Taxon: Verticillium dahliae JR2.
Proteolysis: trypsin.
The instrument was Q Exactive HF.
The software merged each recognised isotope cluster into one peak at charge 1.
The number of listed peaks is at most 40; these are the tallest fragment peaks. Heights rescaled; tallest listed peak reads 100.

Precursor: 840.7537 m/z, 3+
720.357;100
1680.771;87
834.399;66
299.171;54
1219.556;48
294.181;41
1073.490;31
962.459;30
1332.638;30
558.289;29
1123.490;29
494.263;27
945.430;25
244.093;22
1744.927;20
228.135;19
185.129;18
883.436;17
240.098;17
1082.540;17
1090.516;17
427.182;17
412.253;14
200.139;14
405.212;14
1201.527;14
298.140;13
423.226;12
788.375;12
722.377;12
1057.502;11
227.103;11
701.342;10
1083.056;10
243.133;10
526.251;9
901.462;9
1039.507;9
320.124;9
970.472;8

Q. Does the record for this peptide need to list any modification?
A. No, nothing to report.

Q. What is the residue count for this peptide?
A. 23 amino acid residues.

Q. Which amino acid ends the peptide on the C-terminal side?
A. Lysine, i.e. K.

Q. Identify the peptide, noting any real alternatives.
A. {"ALNLSSDSISSLLEQQNPEAEFK": "high"}

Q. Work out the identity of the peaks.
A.
y(6) 720.36
y(7) 834.40
b(3) 299.17
y(10) 1219.56
y(2) 294.18
y(9)-NH3 1073.49
y(8) 962.46
y(11) 1332.64
y(4) 494.26
y(8)-NH3 945.43
internal-LN 228.14
b(2) 185.13
y(9) 1090.52
internal-PEAE 427.18
b(4) 412.25
internal-LN-CO 200.14
y(3)-H2O 405.21
internal-PEA 298.14
y(3) 423.23
b(8) 788.38
internal-PE 227.10
b(7) 701.34
internal-LE 243.13
b(9) 901.46
b(10)-H2O 970.47